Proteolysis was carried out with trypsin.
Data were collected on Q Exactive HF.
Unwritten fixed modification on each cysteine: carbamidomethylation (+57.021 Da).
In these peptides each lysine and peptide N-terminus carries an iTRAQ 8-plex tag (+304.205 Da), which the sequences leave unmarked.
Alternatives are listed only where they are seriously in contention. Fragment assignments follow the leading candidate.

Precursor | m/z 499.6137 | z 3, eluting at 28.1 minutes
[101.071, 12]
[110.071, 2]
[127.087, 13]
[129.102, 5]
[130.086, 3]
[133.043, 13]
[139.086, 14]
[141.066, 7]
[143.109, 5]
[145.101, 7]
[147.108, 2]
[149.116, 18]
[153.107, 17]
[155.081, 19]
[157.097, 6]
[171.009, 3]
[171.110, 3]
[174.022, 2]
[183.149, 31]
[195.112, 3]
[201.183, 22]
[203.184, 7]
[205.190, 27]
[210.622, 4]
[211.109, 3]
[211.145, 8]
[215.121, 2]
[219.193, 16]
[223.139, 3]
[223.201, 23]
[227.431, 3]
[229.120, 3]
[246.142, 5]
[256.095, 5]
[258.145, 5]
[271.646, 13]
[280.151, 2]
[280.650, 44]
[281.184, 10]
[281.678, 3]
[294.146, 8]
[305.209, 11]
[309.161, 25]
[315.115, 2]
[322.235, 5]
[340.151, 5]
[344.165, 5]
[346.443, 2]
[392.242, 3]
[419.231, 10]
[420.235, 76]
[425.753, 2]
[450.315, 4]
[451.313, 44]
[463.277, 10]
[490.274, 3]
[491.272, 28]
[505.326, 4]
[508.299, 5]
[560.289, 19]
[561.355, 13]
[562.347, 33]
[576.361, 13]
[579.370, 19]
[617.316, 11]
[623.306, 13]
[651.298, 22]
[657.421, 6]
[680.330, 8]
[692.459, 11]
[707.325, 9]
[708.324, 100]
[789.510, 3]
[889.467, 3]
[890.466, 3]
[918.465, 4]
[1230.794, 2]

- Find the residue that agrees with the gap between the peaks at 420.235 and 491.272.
  The gap amounts to 71.037; the matching residue is alanine (A) at residue mass 71.037.

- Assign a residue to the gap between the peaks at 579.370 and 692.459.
  Measured gap 113.089 versus residue mass 113.084: a match to leucine or isoleucine (L/I).

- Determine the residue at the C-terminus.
  Lysine, symbol K.

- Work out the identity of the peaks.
  708.324,b_4
420.235,b_1
451.313,y_1
562.347,y_2-NH3
491.272,b_2
651.298,b_3
579.370,y_2
623.306,a_3
133.043,immonium C(cam)
101.071,immonium Q
692.459,y_3
305.209,intact tag
463.277,a_2
680.330,a_4
918.465,b_6
890.466,a_6
281.678,y_2-NH3++
392.242,a_1
789.510,y_4

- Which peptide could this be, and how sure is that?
  DACGPLQK - firm, 99%

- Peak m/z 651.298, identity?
  m/z 651.298, ion b_3, the first 3 residues (DAC), charge 1+.

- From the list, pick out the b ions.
  b1, b2, b3, b4 and b6.